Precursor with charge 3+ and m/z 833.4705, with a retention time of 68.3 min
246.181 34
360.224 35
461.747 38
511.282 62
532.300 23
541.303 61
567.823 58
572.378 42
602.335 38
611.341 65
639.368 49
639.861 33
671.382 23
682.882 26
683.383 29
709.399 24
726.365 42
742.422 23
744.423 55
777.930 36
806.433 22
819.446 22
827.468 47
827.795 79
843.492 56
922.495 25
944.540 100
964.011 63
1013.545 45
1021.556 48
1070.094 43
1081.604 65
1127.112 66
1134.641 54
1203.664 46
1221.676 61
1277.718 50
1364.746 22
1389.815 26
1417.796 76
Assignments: 246.181 -> y2 +VK, 360.224 -> y3 +N, 572.378 -> y5 +VL, 744.423 -> y7 +GD, 843.492 -> y8 +V, 944.540 -> y9 +T, 1081.604 -> y10 +H, 541.303 -> y10^2, 1277.718 -> y12 +PV, 639.368 -> y12^2, 1364.746 -> y13 +S, 682.882 -> y13^2, 611.341 -> b5, 726.365 -> b6 +D, 922.495 -> b8 +PV, 461.747 -> b8^2, 1021.556 -> b9 +V, 511.282 -> b9^2, 1134.641 -> b10 +L, 567.823 -> b10^2, 1221.676 -> b11 +S, 1417.796 -> b13 +PV, 709.399 -> b13^2, 777.930 -> b14^2 +H, 964.011 -> b18^2, 1013.545 -> b19^2 +V, 1070.094 -> b20^2 +L, 1127.112 -> b21^2 +N, 532.300 -> y10-18^2, 1203.664 -> b11-18, 602.335 -> b11-18^2, 819.446 -> b15-18^2, 827.468 -> precursor-18^3, 827.795 -> precursor-17^3, 683.383 -> y13^2 iso1
Rank 1: HGFIRDPVVLSPVHTVGDVLNVK
Confidence: 99%
Other possibilities: none
PTMs: none
Molecular formula: C114H184N32O31
Mass error: +3.7 ppm
Protein's organism: Nasonia vitripennis
Neutral mass: 2497.390 Da
Order not fixed by the main ion series: H1-R5, P7-V8, P12-V13, G17-D18, V22-K23

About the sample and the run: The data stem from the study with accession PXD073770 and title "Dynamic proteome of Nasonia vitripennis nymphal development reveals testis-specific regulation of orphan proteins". The sample was obtained from Nasonia vitripennis. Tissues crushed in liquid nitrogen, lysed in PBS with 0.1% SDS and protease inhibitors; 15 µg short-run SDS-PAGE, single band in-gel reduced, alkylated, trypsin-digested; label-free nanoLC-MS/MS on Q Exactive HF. The digestion used trypsin. Mass spectrometer used: Q Exactive HF.